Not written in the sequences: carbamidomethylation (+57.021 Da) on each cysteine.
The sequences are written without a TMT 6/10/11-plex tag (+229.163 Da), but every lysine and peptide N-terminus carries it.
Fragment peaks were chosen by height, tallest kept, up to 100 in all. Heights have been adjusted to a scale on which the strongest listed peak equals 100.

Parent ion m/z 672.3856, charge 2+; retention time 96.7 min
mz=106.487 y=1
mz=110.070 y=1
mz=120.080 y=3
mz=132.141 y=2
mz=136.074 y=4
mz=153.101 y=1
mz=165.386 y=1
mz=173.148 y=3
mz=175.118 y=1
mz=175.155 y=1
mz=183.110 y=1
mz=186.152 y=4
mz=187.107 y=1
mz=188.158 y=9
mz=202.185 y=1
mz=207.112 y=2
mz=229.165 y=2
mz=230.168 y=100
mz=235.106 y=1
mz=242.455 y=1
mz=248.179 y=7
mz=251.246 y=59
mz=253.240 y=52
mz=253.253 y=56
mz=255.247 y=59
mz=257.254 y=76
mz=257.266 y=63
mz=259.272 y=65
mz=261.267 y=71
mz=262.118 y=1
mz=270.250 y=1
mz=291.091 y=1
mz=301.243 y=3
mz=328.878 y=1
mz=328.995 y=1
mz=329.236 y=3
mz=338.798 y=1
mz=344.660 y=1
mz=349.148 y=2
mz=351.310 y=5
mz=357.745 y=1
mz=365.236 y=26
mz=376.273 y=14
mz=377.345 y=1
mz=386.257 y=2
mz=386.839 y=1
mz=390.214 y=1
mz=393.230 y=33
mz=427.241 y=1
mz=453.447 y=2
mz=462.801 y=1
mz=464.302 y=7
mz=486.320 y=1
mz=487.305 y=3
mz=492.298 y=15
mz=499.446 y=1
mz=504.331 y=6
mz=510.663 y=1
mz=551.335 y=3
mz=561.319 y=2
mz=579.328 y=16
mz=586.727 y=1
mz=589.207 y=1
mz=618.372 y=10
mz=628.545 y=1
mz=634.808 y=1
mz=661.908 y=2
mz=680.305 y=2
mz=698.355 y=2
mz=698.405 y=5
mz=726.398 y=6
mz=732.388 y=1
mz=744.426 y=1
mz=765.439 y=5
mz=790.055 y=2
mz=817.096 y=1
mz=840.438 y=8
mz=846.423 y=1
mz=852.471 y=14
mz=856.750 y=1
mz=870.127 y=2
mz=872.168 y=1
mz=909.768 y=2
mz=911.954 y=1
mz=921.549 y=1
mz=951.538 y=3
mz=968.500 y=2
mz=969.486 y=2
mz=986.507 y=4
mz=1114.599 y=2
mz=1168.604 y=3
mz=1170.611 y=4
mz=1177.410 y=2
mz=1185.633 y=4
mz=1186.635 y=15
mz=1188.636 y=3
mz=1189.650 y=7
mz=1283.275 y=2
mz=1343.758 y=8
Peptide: YVSFNQK (0.99)
Mods: only the fixed ones
Monoisotopic mass: 1342.7651 Da
Stretches of unproven order: none
Annotated peaks: 120.080 immonium F, 136.074 immonium Y, 230.168 tag ion, 365.236 a1, 376.273 y1, 393.230 b1, 464.302 a2, 486.320 y2-H2O, 487.305 y2-NH3, 492.298 b2, 504.331 y2, 551.335 a3, 561.319 b3-H2O, 579.328 b3, 618.372 y3, 698.405 a4, 726.398 b4, 765.439 y4, 840.438 b5, 852.471 y5, 951.538 y6, 968.500 b6, 1343.758 precursor

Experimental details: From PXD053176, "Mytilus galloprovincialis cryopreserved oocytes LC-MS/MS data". Species sampled: Mytilus galloprovincialis. Conditions of this sample: material: oocytes; multiplexed conditions: seawater control, DMSO 1.5 M, ethylene glycol 1.5 M, each cryoprotectant with flash freezing or monitored slow freezing; fraction: 7. The peptides result from digestion with trypsin. Instrument = LTQ Orbitrap Elite.